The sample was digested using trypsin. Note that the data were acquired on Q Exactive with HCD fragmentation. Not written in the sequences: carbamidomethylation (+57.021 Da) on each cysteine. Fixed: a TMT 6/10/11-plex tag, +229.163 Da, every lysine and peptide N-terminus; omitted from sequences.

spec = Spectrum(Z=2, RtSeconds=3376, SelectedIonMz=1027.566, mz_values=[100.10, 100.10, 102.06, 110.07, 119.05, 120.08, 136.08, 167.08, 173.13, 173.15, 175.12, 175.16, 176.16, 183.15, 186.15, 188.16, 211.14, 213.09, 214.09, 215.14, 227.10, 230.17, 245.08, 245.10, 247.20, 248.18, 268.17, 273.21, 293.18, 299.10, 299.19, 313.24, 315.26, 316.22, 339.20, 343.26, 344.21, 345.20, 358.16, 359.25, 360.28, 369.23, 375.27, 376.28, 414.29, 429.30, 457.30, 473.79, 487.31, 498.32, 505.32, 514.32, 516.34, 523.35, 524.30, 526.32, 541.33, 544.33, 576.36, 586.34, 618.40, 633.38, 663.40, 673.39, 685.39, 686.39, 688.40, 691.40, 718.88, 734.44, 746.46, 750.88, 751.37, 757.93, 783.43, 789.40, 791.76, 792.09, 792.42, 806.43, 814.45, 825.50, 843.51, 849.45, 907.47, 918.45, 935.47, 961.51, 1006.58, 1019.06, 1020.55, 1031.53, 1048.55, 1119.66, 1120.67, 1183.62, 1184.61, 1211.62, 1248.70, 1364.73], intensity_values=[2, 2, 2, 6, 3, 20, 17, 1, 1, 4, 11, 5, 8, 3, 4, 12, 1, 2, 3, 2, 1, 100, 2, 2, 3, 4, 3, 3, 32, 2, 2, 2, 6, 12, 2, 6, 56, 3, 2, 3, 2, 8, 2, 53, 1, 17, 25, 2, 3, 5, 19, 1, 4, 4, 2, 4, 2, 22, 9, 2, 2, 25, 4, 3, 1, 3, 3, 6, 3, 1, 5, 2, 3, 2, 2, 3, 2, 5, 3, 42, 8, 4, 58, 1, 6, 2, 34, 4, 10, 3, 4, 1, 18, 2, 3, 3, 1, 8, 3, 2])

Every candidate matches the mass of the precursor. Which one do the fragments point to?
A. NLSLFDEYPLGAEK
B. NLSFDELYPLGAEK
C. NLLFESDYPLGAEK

Option B, NLSFDELYPLGAEK. Matching the b and y ions to the spectrum gives 12 for A, 17 for B and 11 for C.

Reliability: near certain
Annotation: 230.17 -> intact tag | 843.51 -> y6 | 344.21 -> b1 | 376.28 -> y1 | 806.43 -> b5 | 935.47 -> b6 | 457.30 -> b2 | 633.38 -> y4 | 544.33 -> b3 | 120.08 -> immonium F | 505.32 -> y2 | 1048.55 -> b7 | 429.30 -> a2 | 136.08 -> immonium Y | 316.22 -> a1 | 1006.58 -> y7 | 576.36 -> y3 | 1211.62 -> b8 | 691.40 -> b4 | 907.47 -> a6 | 746.46 -> y5 | 1020.55 -> a7 | 663.40 -> a4 | 526.32 -> b3-H2O | 516.34 -> a3 | 825.50 -> y6-H2O | 1248.70 -> y9 | 1019.06 -> p-NH3++ | 183.15 -> int(PL-CO) | 1120.67 -> y8 M+1 | 673.39 -> b4-H2O | 1183.62 -> a8 | 359.25 -> y1-NH3 | 268.17 -> int(PLG) | 487.31 -> y2-H2O | 789.40 -> b5-NH3 | 1119.66 -> y8 | 245.08 -> int(DE) | 918.45 -> b6-NH3 | 102.06 -> immonium E | 358.16 -> int(DEL) | 339.20 -> int(PLGA) | 211.14 -> int(PL) | 1031.53 -> b7-NH3